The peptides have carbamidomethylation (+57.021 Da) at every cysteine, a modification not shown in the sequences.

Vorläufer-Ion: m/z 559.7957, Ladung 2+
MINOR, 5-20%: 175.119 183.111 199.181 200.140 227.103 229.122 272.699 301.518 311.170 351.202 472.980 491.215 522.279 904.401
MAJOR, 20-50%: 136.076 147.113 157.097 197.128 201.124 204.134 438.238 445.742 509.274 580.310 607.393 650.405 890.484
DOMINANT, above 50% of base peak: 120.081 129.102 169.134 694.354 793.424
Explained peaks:
  169.134 int(PV-28)
  694.354 y7
  793.424 y8
  129.102 y1-18
  120.081 immonium F
  197.128 int(PV)
  445.742 y9^2+
  201.124 a2
  890.484 y9
  580.310 y6
  147.113 y1
  509.274 y5
  438.238 y4
  204.134 y2
  351.202 y3
  229.122 b2
  311.170 int(PVN)
Peptide: LDPVNAASFGK, secure, 99%
Chemical formula: C50H79N13O16 | Mass error: +0.1 ppm | Explained intensity: 71% | Backbone bonds with an ion: 9 of 10 | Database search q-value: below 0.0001 | Neutral mass: 1117.577 Da | Residues whose order the peaks leave open: L1-D2

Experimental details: Sample organism: Homo sapiens. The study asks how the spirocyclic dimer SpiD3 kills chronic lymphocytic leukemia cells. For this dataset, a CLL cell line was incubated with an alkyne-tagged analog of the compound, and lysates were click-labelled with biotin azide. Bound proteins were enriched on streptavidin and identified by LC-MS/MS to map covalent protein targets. Experimental condition: strain: OSU-CLL; material: cells; treatment: alkyne-tagged analog 19; time: 2 h; extract: click-chemistry biotin azide streptavidin pull-down, tryptic digest. Proteins were cut into peptides with trypsin. Mass spectrometer Orbitrap Fusion Lumos, fragmentation HCD.